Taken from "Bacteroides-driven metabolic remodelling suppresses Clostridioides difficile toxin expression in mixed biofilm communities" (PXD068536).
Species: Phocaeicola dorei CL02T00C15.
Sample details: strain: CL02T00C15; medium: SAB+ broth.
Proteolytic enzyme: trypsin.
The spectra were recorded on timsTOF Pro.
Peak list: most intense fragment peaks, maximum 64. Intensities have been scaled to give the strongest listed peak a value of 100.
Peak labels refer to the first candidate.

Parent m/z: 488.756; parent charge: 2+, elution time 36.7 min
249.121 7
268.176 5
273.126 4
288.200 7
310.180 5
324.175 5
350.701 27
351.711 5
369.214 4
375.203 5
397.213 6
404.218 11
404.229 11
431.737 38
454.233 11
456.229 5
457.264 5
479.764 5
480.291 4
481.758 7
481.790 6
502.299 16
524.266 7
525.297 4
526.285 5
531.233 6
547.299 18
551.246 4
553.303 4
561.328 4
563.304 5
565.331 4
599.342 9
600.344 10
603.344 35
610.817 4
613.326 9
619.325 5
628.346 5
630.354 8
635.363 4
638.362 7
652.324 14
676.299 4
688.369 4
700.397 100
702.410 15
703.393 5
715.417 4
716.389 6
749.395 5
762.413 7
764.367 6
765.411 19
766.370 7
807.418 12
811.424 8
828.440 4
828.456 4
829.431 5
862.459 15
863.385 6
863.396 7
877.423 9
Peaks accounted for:
y2 +LR 288.200
y4 +VD 502.299
y5 +T 603.344
y6 +P 700.397
y6++ 350.701
y7 +E 829.431
y7-H2O 811.424
a2 249.121
int(PTVDL) 526.285
Peptide call: FEPTVDLR (very strong)
Calculated monoisotopic mass: 975.5025 Da; Matched intensity: 34%; Cleavages seen: 5 of 7; Species: Phocaeicola dorei